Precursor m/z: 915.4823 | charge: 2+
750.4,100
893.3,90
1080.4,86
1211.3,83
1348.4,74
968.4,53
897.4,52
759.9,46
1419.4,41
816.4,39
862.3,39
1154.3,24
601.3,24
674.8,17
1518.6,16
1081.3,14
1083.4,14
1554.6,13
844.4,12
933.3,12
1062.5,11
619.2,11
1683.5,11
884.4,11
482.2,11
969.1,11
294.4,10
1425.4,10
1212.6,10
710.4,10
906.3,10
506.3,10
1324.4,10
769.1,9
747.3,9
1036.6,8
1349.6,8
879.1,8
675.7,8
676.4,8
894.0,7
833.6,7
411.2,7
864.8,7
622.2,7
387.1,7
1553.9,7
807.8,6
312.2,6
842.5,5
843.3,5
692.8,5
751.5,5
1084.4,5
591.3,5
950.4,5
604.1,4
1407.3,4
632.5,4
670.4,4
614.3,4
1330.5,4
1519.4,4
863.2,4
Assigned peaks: 506.3 [y4], 750.4 [y6], 897.4 [y7], 968.4 [y8], 1083.4 [y9], 1154.3 [y10], 1211.3 [y11], 1348.4 [y12], 674.8 [y12 2+], 1419.4 [y13], 710.4 [y13 2+], 1518.6 [y14], 759.9 [y14 2+], 816.4 [y15 2+], 864.8 [y16 2+], 312.2 [b3], 411.2 [b4], 482.2 [b5], 619.2 [b6], 676.4 [b7], 747.3 [b8], 862.3 [b9], 933.3 [b10], 1080.4 [b11], 1324.4 [b13], 1425.4 [b14], 1554.6 [b15], 1683.5 [b16], 842.5 [b16 2+], 387.1 [y3-H2O], 950.4 [y8-H2O], 1330.5 [y12-H2O], 601.3 [b6-H2O], 844.4 [b9-H2O], 1062.5 [b11-H2O], 591.3 [a6], 906.3 [precursor-H2O 2+], 751.5 [y6 M+1], 863.2 [b9 M+1], 1081.3 [b11 M+1], 1084.4 [y9 M+1], 1349.6 [y12 M+1], 1519.4 [y14 M+1]
Top hit: TPLVAHGADAFPFTEEK (confidence 0.99)
Modifications: none; Elemental formula: C84H124N20O26; Monoisotopic mass: 1828.8996 Da; Mass error: +27.6 ppm; Matched intensity: 80%; Source protein: Probable nucleoredoxin 1-2 (Os03g0405900, Q7Y0F2); Location: 466-482; Neutral mass: 1828.950 Da

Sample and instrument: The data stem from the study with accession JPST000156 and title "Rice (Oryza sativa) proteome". Taxon: Oryza sativa. Enzymatic digestion was performed using trypsin. Instrument of acquisition: LTQ Orbitrap. Expect fragment mass errors of up to 0.5 m/z.